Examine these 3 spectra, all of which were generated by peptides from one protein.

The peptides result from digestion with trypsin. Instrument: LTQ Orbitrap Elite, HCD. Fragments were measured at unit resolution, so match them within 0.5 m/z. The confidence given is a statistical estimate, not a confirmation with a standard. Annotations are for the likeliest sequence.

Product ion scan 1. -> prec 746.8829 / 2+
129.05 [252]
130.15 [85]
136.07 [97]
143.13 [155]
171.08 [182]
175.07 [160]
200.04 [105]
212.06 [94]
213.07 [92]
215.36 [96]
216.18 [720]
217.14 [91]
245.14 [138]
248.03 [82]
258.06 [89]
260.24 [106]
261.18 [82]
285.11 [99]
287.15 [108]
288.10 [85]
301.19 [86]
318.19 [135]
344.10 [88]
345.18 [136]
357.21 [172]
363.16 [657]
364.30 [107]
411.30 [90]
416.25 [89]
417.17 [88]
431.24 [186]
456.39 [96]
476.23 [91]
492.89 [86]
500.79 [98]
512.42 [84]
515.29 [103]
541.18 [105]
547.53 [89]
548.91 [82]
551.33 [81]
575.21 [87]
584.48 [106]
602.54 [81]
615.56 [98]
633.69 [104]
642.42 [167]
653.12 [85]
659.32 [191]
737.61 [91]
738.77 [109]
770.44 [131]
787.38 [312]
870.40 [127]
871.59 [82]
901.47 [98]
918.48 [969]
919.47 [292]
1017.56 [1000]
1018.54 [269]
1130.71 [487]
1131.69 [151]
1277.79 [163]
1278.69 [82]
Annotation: 175.07 y1+, 216.18 b2+, 345.18 b3-H2O+, 363.16 b3+, 364.30 b3+ iso1, 416.25 y3+, 476.23 b4+, 575.21 b5+, 642.42 y5-NH3+, 659.32 y5+, 770.44 y6-NH3+, 787.38 y6+, 901.47 y7-NH3+, 918.48 y7+, 919.47 y7+ iso1, 1017.56 y8+, 1018.54 y8+ iso1, 1130.71 y9+, 1131.69 y9+ iso1, 1277.79 y10+, 1278.69 y10+ iso1
Assignment: TNFLVMQNEQIR
Certainty: confident, 99%
Other contenders: none close

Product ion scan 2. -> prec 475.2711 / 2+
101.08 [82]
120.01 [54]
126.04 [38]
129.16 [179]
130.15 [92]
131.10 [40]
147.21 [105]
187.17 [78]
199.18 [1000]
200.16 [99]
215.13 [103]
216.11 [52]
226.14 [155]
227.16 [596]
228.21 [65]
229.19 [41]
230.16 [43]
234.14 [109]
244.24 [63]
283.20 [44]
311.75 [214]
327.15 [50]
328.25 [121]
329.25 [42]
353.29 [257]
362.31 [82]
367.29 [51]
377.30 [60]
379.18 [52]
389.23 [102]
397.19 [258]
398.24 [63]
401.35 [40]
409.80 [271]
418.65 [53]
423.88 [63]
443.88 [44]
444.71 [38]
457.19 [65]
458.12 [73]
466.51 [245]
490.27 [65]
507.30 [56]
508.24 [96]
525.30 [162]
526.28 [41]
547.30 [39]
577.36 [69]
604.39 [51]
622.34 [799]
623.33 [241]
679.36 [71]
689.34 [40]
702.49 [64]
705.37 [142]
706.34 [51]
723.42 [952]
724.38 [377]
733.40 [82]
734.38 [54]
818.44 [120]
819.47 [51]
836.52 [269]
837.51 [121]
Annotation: 129.16 y1-H2O+, 147.21 y1+, 199.18 a2+, 227.16 b2+, 234.14 y2+, 311.75 y5++, 328.25 b3+, 362.31 y6++, 379.18 y3-H2O+, 397.19 y3+, 398.24 y3+ iso1, 409.80 y7-H2O++, 466.51 prec-H2O++, 507.30 y4-H2O+, 508.24 y4-NH3+, 525.30 y4+, 526.28 y4+ iso1, 604.39 y5-H2O+, 622.34 y5+, 623.33 y5+ iso1, 705.37 y6-H2O+, 723.42 y6+, 724.38 y6+ iso1, 818.44 y7-H2O+, 836.52 y7+, 837.51 y7+ iso1
Assignment: ILTPQYSK
Certainty: confident, 99%
Other contenders: none close

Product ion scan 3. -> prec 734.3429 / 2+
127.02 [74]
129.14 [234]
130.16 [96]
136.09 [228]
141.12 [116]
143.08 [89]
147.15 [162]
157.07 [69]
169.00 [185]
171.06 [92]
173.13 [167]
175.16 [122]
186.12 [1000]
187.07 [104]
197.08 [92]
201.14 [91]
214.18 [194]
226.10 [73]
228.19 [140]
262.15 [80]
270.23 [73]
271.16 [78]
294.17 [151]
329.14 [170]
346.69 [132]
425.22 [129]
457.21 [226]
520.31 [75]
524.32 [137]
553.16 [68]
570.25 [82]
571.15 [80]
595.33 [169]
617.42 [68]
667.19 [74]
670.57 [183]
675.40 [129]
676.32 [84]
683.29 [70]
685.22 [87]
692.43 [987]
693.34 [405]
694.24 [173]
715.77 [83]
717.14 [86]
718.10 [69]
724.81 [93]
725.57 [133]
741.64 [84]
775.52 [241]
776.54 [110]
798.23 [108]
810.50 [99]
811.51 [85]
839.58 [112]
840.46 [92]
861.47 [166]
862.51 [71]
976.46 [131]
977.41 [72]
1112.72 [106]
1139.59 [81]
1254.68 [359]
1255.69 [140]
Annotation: 129.14 y1-H2O+, 136.09 imm Y, 147.15 y1+, 186.12 a2+, 197.08 b2-NH3+, 214.18 b2+, 294.17 y2+, 329.14 b3+, 457.21 y3+, 553.16 y4-NH3+, 570.25 y4+ or y9++, 725.57 prec-H2O++, 861.47 y7+, 862.51 y7+ iso1, 976.46 y8+, 977.41 y8+ iso1, 1139.59 y9+, 1254.68 y10+, 1255.69 y10+ iso1
Assignment: NVDYDGSFIYFK
Certainty: confident, 99%
Other contenders: none close

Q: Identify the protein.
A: Uncharacterized protein (Ccel_3336, B8I1J0, Ruminiclostridium cellulolyticum).

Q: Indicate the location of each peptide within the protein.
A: ILTPQYSK (76-83), TNFLVMQNEQIR (327-338), NVDYDGSFIYFK (339-350).

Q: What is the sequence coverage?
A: Of 352 residues, they cover 32 (9%).